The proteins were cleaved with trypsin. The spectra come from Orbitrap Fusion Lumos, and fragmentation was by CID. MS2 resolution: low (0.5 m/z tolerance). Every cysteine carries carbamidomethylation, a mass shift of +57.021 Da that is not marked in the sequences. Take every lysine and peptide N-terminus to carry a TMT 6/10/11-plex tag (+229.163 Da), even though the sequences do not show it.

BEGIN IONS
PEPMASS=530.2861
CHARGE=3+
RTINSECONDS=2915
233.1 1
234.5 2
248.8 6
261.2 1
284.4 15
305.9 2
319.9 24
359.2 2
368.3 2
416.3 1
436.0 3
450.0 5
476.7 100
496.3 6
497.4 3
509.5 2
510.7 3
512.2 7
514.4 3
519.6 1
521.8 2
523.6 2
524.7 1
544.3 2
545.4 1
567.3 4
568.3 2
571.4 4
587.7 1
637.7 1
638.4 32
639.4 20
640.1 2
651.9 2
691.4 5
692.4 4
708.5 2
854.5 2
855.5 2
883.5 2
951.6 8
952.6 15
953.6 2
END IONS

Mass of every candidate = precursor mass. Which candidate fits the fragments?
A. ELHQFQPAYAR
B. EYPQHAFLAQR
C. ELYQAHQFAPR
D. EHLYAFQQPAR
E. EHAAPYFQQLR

Choice E, EHAAPYFQQLR.

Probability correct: 99%
Assigned peaks: 248.8 b2++, 284.4 b3++, 319.9 b4++, 450.0 b6++, 476.7 y7++, 496.3 b2+, 497.4 b2+ isotope, 514.4 b7-H2O++, 544.3 y4+, 567.3 b3+, 568.3 b3+ isotope, 638.4 b4+, 691.4 y5+, 854.5 y6+, 951.6 y7+